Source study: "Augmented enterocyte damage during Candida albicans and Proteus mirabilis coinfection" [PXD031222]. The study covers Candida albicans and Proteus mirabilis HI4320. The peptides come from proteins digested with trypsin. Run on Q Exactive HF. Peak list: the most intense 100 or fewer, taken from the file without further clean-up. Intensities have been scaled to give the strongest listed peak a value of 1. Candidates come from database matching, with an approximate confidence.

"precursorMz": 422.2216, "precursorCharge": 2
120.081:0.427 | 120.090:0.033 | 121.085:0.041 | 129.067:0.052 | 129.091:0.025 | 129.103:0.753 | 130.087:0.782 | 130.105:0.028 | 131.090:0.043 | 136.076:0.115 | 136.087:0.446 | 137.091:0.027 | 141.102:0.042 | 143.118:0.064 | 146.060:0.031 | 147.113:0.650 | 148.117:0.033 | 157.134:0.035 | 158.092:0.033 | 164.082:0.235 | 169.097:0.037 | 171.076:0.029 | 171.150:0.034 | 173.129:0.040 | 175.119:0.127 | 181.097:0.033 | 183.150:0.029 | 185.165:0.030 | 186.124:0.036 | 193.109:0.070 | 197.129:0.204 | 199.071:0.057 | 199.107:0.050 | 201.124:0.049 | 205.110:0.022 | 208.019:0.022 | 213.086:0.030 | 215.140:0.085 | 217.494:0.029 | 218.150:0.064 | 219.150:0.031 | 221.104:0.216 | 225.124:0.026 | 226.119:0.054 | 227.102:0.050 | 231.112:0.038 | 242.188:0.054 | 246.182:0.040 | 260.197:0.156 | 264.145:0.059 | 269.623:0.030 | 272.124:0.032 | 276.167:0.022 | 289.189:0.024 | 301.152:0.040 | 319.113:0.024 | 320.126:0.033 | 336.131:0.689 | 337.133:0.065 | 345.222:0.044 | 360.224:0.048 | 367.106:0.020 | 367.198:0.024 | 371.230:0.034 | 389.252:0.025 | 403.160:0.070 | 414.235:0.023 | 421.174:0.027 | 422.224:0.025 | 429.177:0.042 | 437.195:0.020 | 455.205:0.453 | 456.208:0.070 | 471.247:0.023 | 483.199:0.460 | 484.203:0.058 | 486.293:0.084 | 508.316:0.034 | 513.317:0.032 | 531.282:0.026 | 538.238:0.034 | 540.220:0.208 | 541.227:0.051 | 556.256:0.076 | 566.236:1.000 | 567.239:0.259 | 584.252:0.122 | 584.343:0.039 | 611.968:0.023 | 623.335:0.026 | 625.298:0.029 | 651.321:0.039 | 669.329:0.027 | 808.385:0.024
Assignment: [Delta:H(2)C(2)]-HGDFTIK
Confidence: 90%
Theoretical neutral mass: 842.4287 Da
Precursor mass error: -0.0 ppm
Share of listed intensity explained: 75%
Bond coverage: 6 of 6
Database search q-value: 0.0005
Protein match: Macrodomain Ori protein (PMI3296, B4F1T7)
Measured neutral mass: 842.429 Da
Stretches of unproven order: none
Marked peaks:
m/z 566.236: b5-H2O
m/z 130.087: y1-NH3
m/z 129.103: y1-H2O
m/z 336.131: b3
m/z 147.113: y1
m/z 483.199: b4
m/z 455.205: a4
m/z 136.087: a1
m/z 120.081: imm(F)
m/z 567.239: b5-H2O M+1
m/z 164.082: b1
m/z 221.104: b2
m/z 197.129: internal TI-H2O
m/z 260.197: y2
m/z 584.252: b5
m/z 215.140: internal TI
m/z 556.256: a5
m/z 193.109: a2
m/z 456.208: a4 M+1
m/z 337.133: b3 M+1
m/z 484.203: b4 M+1
m/z 242.188: y2-H2O
m/z 131.090: y1-NH3 M+1
m/z 121.085: imm(F) M+1
m/z 508.316: y4
m/z 320.126: internal GDF
m/z 148.117: y1 M+1
m/z 130.105: y1-H2O M+1
m/z 137.091: a1 M+1
m/z 421.174: internal GDFT
m/z 623.335: y5
m/z 422.224: precursor^2